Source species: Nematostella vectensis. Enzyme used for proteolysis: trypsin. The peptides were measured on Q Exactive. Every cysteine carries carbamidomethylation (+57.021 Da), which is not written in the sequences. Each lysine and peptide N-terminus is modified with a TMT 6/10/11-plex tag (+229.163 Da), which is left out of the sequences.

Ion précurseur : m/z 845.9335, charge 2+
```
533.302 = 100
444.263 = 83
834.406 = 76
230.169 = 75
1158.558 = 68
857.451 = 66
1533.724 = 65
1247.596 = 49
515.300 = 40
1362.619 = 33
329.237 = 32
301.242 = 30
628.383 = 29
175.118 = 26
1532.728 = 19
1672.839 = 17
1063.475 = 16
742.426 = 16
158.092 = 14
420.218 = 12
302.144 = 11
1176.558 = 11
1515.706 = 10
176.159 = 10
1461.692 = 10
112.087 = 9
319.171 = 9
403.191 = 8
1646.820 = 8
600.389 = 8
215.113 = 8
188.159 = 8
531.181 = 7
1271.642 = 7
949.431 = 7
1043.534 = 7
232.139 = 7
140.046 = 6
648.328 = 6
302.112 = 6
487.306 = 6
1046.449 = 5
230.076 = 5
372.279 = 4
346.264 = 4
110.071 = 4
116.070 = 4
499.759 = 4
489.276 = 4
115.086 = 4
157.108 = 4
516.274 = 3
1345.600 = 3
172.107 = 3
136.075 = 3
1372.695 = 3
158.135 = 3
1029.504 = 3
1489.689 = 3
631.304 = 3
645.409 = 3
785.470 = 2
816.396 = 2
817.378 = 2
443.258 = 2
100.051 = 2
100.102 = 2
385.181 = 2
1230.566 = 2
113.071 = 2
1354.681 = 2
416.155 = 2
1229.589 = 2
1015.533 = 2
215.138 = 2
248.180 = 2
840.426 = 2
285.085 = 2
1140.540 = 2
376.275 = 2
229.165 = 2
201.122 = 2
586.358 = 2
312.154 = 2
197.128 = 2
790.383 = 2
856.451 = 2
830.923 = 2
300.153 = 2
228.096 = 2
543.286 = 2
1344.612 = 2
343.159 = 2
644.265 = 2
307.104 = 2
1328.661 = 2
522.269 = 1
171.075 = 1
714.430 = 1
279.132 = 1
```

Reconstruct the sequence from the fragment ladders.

Taking the precursor at m/z 845.9335 with its charge of 2+, we get a neutral mass of 1689.852 Da.

y ions read from the C-terminal end; the starting point is water plus a proton (19.018):
y1 175.118: +156.100 = R
y2 232.139: +57.021 = G
y3 319.171: +87.032 = S
y4 420.218: +101.047 = T
y5 533.302: +113.084 = L/I
y6 648.328: +115.026 = D
y7 834.406: +186.078 = W
y8 949.431: +115.025 = D
y9 1063.475: +114.044 = N
y10 1176.558: +113.083 = L/I
y11 1247.596: +71.038 = A
y12 1362.619: +115.023 = D
Intact peptide (MH+) less the final y ion: 328.24 = V with the terminal +229.16

b series, reading in from the N-terminus, initial value a proton (1.007):
b1 329.237: +328.230 = V with the terminal +229.16
b2 444.263: +115.026 = D
b3 515.300: +71.037 = A
b4 628.383: +113.083 = L/I
b5 742.426: +114.043 = N
b6 857.451: +115.025 = D
b7 1043.534: +186.083 = W
b8 1158.558: +115.024 = D
b9 1271.642: +113.084 = L/I
b10 1372.695: +101.053 = T
From the final b ion to the whole peptide (MH+ minus water): 300.15 = an unresolved gap

Match = VDAINDWDITSGR, mass (calc.) = 1689.853 Da. Caveat: nothing in these steps tells L from I.

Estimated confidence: 0.99
Marked peaks:
- 112.087: Imm-R-NH3
- 157.108: y1-H2O+
- 158.092: y1-NH3+
- 175.118: y1+
- 197.128: internal IT-H2O
- 215.113: y2-NH3+
- 215.138: internal IT
- 230.076: internal ND
- 230.169: whole tag
- 232.139: y2+
- 300.153: internal DAI
- 301.242: a1+
- 302.112: internal DW
- 302.144: y3-NH3+
- 319.171: y3+
- 329.237: b1+
- 343.159: internal IND
- 403.191: y4-NH3+
- 416.155: internal NDW
- 420.218: y4+
- 444.263: b2+
- 487.306: a3+
- 515.300: b3+
- 516.274: y5-NH3+
- 531.181: internal NDWD
- 533.302: y5+
- 600.389: a4+
- 628.383: b4+
- 631.304: y6-NH3+
- 648.328: y6+
- 714.430: a5+
- 742.426: b5+
- 816.396: y7-H2O+
- 817.378: y7-NH3+
- 834.406: y7+
- 840.426: b6-NH3+
- 857.451: b6+
- 949.431: y8+
- 1015.533: a7+
- 1043.534: b7+
- 1046.449: y9-NH3+
- 1063.475: y9+
- 1140.540: b8-H2O+
- 1158.558: b8+
- 1176.558: y10+
- 1229.589: y11-H2O+
- 1230.566: y11-NH3+
- 1247.596: y11+
- 1271.642: b9+
- 1344.612: y12-H2O+
- 1345.600: y12-NH3+
- 1354.681: b10-H2O+
- 1362.619: y12+
- 1372.695: b10+